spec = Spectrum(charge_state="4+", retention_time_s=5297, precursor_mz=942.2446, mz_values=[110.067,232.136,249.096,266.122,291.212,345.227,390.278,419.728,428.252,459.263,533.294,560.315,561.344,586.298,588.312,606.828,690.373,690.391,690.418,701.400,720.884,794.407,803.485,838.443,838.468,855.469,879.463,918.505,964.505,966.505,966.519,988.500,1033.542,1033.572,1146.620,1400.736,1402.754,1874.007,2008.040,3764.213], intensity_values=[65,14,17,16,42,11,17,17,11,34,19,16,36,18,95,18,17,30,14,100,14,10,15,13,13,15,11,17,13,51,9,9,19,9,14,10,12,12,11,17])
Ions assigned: b_5 at 701.400 | b_4 at 588.312 | y_1 at 291.212 | y_4 at 561.344 | b_3 at 459.263 | y_5 at 690.391 | b_8^2+ at 533.294 | y_8 at 1033.542 | b_9^2+ at 606.828 | b_6^2+ at 419.728 | y_7 at 918.505 | y_2 at 390.278 | a_4 at 560.315 | y_6 at 803.485 | b_11^2+ at 720.884 | y_9 at 1146.620 | b_6 at 838.443 | y_12 at 1402.754 | b_2 at 345.227 | b_14^2+ at 879.463 | y_24^2+ at 1400.736 | b_12^2+ at 794.407 | b_7 at 966.519 | b_25^3+ at 988.500
Candidates, best first:
#1 [+144.1021]-SLNELHQVFLDM[+15.9949]AVLVEHQGAQLDDIEGNVK[+144.1021] (0.99)
Modified residues: an iTRAQ 4-plex tag on the N-terminus, oxidation on M12 and an iTRAQ 4-plex tag on K31 | Precursor error: +5.5 ppm | Intensity explained: 65% | Bond coverage: 20 of 30 | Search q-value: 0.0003 | Precursor neutral mass: 3764.949 Da | Stretches of unproven order: S1-L2, L10-D11, A13-V14, L15-Q19, G20-Q22, G28-N29

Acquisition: The sample is from Arabidopsis thaliana. Sample details: material: root; fraction: SCX fraction 48. Cleaved with trypsin. Recorded on TripleTOF 5600.